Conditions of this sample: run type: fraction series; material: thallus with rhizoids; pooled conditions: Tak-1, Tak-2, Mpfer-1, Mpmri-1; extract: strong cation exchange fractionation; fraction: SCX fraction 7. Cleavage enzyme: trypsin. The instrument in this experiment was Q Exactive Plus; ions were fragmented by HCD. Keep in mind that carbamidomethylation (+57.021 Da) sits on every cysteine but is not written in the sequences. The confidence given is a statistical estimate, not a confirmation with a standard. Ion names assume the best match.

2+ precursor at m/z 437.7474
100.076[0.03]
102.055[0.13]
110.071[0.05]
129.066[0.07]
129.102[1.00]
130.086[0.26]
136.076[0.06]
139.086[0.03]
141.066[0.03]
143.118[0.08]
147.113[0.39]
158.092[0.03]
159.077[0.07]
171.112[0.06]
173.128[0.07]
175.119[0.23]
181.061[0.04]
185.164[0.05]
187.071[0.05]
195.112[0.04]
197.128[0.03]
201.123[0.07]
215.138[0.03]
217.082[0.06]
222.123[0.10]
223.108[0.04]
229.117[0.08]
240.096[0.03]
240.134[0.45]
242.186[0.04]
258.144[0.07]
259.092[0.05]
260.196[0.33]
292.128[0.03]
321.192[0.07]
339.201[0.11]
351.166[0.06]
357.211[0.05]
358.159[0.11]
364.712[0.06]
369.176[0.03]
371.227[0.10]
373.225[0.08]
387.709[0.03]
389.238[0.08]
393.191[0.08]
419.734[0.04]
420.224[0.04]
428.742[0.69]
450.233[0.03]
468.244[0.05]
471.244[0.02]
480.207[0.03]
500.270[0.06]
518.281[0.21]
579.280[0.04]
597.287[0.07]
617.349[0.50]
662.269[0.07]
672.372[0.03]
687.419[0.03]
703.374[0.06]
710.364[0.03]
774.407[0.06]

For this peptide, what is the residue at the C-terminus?
Lysine [K].

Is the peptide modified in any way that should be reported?
No, none to report.

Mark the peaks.
129.102 y_1-H2O; 428.742 p-H2O^2; 617.349 y_5; 240.134 b_2-H2O; 147.113 y_1; 260.196 y_2; 130.086 y_1-NH3; 518.281 y_4; 102.055 a_1; 358.159 internal VEE; 339.201 b_3-H2O; 371.227 y_3-H2O; 373.225 y_6^2; 389.238 y_3; 229.117 internal VE; 597.287 b_5-H2O; 201.123 internal VE-CO; 258.144 b_2; 500.270 y_4-H2O; 364.712 y_6-NH3^2; 259.092 internal EE; 468.244 b_4-H2O; 357.211 b_3; 242.186 y_2-H2O; 710.364 b_6-H2O; 471.244 internal VEEL

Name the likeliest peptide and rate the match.
  EKVEELK (90%)

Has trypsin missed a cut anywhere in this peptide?
It contains 1, located after K2.

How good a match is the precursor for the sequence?
With a calculated m/z of 437.7477, the error comes to -0.6 ppm.

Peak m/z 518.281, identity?
Assignment for m/z 518.281: y_4, i.e. the last 4 residues (EELK), charge 1+.

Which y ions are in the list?
y1, y2, y3, y4, y5 and y6.